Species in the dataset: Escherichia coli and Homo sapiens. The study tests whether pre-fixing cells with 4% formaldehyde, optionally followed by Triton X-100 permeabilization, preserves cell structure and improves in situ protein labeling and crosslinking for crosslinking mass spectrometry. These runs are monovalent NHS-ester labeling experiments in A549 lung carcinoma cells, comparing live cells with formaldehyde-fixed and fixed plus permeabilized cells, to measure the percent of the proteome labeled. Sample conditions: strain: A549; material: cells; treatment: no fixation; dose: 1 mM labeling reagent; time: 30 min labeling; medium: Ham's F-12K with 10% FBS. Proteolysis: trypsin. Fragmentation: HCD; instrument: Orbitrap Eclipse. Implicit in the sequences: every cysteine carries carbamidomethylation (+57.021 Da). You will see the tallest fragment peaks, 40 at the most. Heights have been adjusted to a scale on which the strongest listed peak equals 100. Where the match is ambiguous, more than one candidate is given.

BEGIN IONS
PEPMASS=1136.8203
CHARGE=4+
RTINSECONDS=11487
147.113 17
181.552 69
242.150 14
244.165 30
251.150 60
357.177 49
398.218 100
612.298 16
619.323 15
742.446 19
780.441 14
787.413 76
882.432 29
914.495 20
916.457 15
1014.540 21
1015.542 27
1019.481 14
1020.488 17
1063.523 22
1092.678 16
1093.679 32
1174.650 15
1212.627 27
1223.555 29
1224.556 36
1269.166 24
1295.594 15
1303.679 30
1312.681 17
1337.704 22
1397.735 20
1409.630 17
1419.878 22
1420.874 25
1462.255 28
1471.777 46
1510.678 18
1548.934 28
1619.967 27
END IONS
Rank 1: not identified
Measured neutral mass: 4543.252 Da